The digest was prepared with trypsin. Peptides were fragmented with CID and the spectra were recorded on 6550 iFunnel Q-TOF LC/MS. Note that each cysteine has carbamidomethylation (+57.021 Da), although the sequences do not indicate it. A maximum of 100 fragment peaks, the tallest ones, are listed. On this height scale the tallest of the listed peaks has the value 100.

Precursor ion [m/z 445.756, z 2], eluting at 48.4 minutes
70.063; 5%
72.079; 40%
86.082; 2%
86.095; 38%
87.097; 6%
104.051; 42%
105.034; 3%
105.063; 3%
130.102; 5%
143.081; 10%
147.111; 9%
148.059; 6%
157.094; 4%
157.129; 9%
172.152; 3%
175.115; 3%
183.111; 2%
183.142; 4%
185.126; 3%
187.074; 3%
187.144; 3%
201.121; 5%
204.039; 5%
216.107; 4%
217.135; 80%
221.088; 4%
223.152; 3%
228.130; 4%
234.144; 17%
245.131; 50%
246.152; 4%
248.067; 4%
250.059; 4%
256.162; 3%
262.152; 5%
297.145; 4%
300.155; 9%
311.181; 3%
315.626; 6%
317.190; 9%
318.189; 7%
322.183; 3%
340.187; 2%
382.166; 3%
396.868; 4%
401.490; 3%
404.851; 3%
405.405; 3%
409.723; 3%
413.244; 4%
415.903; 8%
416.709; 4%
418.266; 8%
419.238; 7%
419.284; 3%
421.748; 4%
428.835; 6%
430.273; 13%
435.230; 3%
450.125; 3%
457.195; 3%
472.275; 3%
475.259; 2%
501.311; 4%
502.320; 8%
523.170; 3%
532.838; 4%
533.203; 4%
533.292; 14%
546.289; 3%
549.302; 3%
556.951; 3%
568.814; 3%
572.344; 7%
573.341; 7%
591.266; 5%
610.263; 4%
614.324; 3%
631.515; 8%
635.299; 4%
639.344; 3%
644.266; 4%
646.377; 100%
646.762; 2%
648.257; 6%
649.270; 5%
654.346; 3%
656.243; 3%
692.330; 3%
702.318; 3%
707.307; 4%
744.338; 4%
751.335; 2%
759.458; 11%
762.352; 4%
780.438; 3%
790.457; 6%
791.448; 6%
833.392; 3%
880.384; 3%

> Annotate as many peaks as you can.
y(1) +K (147.111) | y(2) +S (234.144) | y(4) +AI (418.266) | y(5) +D (533.292) | y(6) +L (646.377) | y(7) +I (759.458) | b(2) +MI (245.131) | y(4)-NH3(2+) (201.121) | b(6)-H2O (639.344) | a(2) (217.135) | internal AI (185.126) | internal LDA (300.155) | imm. L/I (86.095) | imm. M (104.051)

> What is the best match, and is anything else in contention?
1. MILDAISK	0.99